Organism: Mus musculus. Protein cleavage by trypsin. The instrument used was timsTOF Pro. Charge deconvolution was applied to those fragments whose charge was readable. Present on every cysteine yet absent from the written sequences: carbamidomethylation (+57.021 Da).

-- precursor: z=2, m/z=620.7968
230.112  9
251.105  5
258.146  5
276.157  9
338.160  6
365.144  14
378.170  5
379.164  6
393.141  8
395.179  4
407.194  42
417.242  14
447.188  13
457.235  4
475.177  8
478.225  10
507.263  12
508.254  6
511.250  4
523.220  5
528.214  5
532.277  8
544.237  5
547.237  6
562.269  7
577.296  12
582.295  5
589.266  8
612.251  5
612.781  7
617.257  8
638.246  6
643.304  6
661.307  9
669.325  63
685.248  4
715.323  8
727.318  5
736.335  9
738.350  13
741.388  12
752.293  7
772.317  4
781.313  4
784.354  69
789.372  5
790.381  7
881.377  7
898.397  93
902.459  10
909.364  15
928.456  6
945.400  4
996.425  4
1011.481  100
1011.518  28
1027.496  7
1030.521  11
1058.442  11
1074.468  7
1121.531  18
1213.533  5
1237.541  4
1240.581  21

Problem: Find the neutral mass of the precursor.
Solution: 1239.579 Da, from (m/z − 1.00728) × 2.

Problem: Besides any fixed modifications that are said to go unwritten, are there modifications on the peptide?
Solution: Yes. Reportable: deamidation on N5.

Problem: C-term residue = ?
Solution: K = lysine.

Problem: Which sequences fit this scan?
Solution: TQINN[+0.9840]YVMEK [secure, 99%]

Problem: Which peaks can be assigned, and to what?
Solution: {"276.157": "y2 +EK", "407.194": "y3 +M", "669.325": "y5 +YV", "784.354": "y6 +N[+0.9840]", "898.397": "y7 +N", "1011.481": "y8 +I", "230.112": "b2 +TQ", "457.235": "b4 +IN", "258.146": "y2-H2O", "881.377": "y7-NH3", "1121.531": "y9-H2O", "1240.581": "p", "393.141": "int(NN[+0.9840]Y)", "523.220": "int(YVME)"}

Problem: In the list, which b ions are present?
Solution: b2 and b4.

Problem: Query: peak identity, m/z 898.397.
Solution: That's y7 at m/z 898.397, in other words the last 7 residues (NNYVMEK), charge 1+.

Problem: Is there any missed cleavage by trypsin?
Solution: None.